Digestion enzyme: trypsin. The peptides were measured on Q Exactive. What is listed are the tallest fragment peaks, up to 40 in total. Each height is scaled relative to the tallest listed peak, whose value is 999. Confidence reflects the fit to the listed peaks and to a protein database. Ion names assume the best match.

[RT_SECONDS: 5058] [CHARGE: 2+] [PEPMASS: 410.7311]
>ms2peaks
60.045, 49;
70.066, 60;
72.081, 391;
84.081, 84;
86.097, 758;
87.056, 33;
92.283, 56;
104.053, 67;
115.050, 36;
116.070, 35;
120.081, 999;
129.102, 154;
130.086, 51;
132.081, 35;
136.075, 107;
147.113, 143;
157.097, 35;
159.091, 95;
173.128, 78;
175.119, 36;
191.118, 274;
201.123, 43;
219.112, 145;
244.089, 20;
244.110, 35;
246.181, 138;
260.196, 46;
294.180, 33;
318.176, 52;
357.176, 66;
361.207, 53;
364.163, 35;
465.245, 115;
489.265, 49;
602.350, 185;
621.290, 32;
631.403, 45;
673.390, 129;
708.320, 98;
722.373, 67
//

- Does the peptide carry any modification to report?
  The answer is no.

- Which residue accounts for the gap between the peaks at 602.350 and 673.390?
  The observed gap, 71.040, agrees with the residue mass of alanine (A), 71.037.

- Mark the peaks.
  147.113 y1 +K, 246.181 y2 +V, 361.207 y3 +D, 489.265 y4 +Q, 602.350 y5 +L, 673.390 y6 +A, 219.112 b2 +FA, 129.102 y1-H2O, 130.086 y1-NH3, 191.118 a2, 357.176 int LQD, 72.081 immonium V, 84.081 immonium K-NH3, 86.097 immonium L/I, 120.081 immonium F

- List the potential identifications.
  FALQDVK
P(correct): 99%

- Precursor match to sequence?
  The m/z calculates to 410.7318, so the error is -1.7 ppm.

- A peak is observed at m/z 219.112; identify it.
  The peak at m/z 219.112 comes from b2, that is, the first 2 residues (FA), charge 1+.

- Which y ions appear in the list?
  y1, y2, y3, y4, y5 and y6.

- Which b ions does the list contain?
  b2.